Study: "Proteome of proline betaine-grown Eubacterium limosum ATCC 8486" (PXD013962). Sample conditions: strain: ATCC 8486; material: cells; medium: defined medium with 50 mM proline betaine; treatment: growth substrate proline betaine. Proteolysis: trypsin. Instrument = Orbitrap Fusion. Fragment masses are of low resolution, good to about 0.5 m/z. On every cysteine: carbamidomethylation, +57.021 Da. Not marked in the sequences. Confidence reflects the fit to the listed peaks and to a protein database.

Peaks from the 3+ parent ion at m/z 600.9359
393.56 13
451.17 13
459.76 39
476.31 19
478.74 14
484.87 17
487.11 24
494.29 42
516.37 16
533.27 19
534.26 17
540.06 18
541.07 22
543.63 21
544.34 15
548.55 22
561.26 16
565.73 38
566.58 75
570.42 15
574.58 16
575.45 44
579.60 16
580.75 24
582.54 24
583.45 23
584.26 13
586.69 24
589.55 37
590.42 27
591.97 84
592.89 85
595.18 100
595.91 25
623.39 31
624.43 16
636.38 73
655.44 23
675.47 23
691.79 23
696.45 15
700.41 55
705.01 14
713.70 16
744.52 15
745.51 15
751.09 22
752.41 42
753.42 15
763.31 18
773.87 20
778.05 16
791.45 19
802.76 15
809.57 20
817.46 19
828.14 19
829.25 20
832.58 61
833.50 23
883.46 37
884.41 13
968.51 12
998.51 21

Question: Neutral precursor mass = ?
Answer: It is 1799.786 Da, since (m/z − 1.00728) × 3 gives that value.

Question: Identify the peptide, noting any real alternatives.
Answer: {"HYKDMQDMEFTVEK": "99%"}

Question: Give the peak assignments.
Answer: [(595.18, "prec-18^3"), (832.58, "y13^2"), (752.41, "y6"), (459.76, "b7^2"), (883.46, "y7"), (589.55, "b9^2"), (623.39, "y5"), (675.47, "b5"), (751.09, "y12^2"), (998.51, "y8"), (476.31, "y4"), (828.14, "b13^2"), (763.31, "b12^2"), (624.43, "y5 iso1"), (544.34, "b4"), (753.42, "y6 iso1"), (884.41, "y7 iso1")]

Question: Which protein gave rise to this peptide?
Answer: Pyruvate, phosphate dikinase (ppdK, A0ABT5UJH0), residues 314 to 327; the same sequence is also encoded elsewhere (other genes: 1).

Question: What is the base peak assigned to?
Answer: The m/z 595.18 peak is prec-18^3, meaning the whole peptide after loss of water.

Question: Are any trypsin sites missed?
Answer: Count: 1. Location: after K3.

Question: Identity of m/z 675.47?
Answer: At m/z 675.47 the ion is b5, which denotes the first 5 residues (HYKDM), charge 1+.